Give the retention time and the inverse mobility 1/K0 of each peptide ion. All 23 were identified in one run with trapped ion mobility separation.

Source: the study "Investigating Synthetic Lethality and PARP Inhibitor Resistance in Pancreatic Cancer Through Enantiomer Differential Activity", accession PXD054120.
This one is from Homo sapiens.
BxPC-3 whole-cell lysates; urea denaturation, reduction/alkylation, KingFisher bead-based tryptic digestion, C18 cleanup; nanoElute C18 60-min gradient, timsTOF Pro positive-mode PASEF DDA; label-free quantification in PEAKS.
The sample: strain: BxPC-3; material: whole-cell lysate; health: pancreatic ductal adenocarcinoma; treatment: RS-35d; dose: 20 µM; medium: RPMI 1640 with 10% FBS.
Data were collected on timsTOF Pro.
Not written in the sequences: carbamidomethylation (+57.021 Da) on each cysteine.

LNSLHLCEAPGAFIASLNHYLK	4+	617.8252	49.2	0.938
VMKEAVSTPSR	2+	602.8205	18.2	0.935
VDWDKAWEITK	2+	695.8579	36.9	0.986
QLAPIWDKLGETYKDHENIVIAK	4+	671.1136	40.0	0.919
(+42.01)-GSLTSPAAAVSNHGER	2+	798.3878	16.0	1.054
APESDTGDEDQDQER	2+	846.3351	13.1	1.003
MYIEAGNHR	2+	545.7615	15.2	0.876
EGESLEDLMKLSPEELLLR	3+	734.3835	57.4	0.891
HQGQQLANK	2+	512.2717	6.9	0.833
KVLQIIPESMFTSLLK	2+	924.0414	52.7	1.167
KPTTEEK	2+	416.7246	3.8	0.771
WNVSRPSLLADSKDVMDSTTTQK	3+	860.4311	34.6	1.005
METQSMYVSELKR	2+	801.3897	25.8	1.066
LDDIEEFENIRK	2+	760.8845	32.6	1.044
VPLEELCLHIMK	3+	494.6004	39.3	0.805
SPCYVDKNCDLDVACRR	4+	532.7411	22.1	0.790
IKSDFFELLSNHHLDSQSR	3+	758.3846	36.7	0.903
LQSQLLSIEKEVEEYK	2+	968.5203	42.2	1.240
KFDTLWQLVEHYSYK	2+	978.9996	47.1	1.190
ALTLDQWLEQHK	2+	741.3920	38.5	1.022
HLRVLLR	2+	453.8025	48.2	0.831
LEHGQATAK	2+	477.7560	6.4	0.853
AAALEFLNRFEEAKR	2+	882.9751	36.6	1.136